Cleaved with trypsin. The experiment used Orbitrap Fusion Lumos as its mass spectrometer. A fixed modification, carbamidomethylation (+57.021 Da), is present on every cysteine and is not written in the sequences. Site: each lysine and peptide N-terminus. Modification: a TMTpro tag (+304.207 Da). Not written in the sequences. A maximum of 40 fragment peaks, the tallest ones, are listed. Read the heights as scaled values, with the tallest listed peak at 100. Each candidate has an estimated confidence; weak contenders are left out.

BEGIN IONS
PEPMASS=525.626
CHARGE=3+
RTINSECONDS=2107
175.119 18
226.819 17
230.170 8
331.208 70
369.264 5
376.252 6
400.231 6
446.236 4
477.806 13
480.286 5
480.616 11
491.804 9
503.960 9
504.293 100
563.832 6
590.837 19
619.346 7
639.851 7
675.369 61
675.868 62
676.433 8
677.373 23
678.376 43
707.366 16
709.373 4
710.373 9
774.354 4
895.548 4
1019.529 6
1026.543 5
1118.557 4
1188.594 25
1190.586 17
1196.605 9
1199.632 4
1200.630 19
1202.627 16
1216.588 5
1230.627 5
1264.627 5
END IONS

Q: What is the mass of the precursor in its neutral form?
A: From (m/z − 1.00728) × 3 we get 1573.856 Da.

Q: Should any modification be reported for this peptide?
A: Yes, as follows: oxidation on M4.

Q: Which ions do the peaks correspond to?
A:
m/z 175.119: y1
m/z 331.208: y3
m/z 446.236: y4
m/z 369.264: b1^2
m/z 491.804: b3^2
m/z 774.354: y7-64
m/z 504.293: p-64^3

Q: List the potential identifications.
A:
1. KMNM[Oxidation]DGVR - high, 95%
2. KM[Oxidation]NMDGVR - very low, 5%

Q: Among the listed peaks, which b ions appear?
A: b1 and b3.

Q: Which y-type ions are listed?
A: y1, y3 and y4.